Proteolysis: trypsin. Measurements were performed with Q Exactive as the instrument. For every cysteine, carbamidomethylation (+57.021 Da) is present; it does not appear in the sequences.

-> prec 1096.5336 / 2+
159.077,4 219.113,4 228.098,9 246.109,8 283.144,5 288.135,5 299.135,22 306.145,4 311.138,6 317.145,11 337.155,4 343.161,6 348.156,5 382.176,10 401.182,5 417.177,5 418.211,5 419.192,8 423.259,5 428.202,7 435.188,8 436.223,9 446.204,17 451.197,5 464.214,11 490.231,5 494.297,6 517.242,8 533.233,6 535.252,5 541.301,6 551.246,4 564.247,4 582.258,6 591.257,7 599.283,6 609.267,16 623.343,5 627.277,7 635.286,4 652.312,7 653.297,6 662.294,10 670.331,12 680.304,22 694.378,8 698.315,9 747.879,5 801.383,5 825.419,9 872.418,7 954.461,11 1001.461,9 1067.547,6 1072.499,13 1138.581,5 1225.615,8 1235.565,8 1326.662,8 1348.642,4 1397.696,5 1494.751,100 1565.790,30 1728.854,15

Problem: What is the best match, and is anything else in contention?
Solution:
#1 TGSAFYAPATSAIEMAEAYLK [99%]

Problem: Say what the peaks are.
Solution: 423.259: y3 | 494.297: y4 | 623.343: y5 | 694.378: y6 | 825.419: y7 | 954.461: y8 | 1067.547: y9 | 1138.581: y10 | 1225.615: y11 | 1326.662: y12 | 1397.696: y13 | 1494.751: y14 | 747.879: y14++ | 1565.790: y15 | 1728.854: y16 | 159.077: b2 | 246.109: b3 | 317.145: b4 | 464.214: b5 | 627.277: b6 | 698.315: b7 | 228.098: b3-H2O | 299.135: b4-H2O | 446.204: b5-H2O | 609.267: b6-H2O | 680.304: b7-H2O | 436.223: a5 | 599.283: a6 | 219.113: AF internal | 283.144: FY-CO internal | 288.135: SAF-H2O internal | 306.145: SAF internal | 311.138: FY internal | 382.176: AFY internal | 435.188: AEAY internal | 541.301: PATSAI internal

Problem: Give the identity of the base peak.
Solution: Peak m/z 1494.751 -> y14: the last 14 residues (PATSAIEMAEAYLK), charge 1+.